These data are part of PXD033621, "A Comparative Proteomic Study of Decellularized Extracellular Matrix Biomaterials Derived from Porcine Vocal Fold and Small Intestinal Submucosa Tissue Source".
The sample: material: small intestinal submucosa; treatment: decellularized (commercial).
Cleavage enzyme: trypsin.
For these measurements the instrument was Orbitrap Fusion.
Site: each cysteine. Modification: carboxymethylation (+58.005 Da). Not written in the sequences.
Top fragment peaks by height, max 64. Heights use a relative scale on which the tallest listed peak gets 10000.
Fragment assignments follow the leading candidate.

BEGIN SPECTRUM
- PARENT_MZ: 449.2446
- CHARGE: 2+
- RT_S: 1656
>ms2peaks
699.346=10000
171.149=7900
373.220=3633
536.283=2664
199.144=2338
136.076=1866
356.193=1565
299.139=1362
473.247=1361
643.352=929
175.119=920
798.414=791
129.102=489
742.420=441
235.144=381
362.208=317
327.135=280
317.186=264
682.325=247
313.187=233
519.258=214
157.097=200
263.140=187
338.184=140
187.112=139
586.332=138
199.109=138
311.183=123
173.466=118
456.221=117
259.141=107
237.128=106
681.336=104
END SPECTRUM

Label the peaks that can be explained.
immonium Y = 136.076 | a2 = 171.149 | y1 = 175.119 | internal PT = 199.109 | b2 = 199.144 | internal VY-CO = 235.144 | y2-NH3 = 259.141 | internal VY = 263.140 | internal YY-CO = 299.139 | internal YY = 327.135 | y3-NH3 = 356.193 | b3 = 362.208 | y3 = 373.220 | y4-NH3 = 519.258 | y4 = 536.283 | y5-H2O = 681.336 | y5-NH3 = 682.325 | y5 = 699.346 | y6 = 798.414

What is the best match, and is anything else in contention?
VVYYPTR
Conf.: 99%
Runners-up: none

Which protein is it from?
Collagen alpha-1(XIV) chain (A0A480LFD9), residues 404 to 410; it is shared, with other genes numbering 31.

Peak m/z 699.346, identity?
It is y5 at m/z 699.346: the last 5 residues (YYPTR), charge 1+.